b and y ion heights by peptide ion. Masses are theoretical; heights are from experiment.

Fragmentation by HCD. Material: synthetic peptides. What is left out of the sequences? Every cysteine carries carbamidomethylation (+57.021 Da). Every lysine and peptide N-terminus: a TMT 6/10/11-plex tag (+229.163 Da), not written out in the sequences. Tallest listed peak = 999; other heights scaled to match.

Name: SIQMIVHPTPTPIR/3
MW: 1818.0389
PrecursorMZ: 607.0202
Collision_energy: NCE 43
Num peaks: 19
175.119 250 y(1)
292.182 30 y(5)^2+
317.202 130 b(1)
385.256 110 y(3)
430.286 230 b(2)
459.761 20 y(8)^2+
486.303 30 y(4)
519.802 10 b(7)^2+
558.345 919 b(3)
583.356 350 y(5)
667.379 20 b(10)^2+
684.404 70 y(6)
689.385 999 b(4)
781.457 589 y(7)
802.469 579 b(5)
901.538 210 b(6)
918.516 80 y(8)
1017.584 40 y(9)
1038.597 10 b(7)

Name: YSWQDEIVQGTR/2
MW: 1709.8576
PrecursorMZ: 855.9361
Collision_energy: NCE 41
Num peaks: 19
175.119 719 y(1)
276.167 120 y(2)
333.188 280 y(3)
393.234 769 b(1)
461.247 210 y(4)
480.266 689 b(2)
560.315 190 y(5)
666.345 360 b(3)
673.399 390 y(6)
794.403 220 b(4)
802.442 899 y(7)
909.430 999 b(5)
917.469 210 y(8)
1038.473 879 b(6)
1045.527 110 y(9)
1151.557 170 b(7)
1231.607 120 y(10)
1250.625 40 b(8)
1318.639 250 y(11)

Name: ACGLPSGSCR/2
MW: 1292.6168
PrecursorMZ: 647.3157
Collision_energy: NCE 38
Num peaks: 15
175.119 370 y(1)
301.207 300 b(1)
335.150 40 y(2)
461.238 150 b(2)
479.203 30 y(4)
518.259 460 b(3)
566.235 30 y(5)
631.344 999 b(4)
663.288 599 y(6)
776.372 50 y(7)
815.428 140 b(6)
833.393 190 y(8)
872.450 130 b(7)
959.482 90 b(8)
993.424 260 y(9)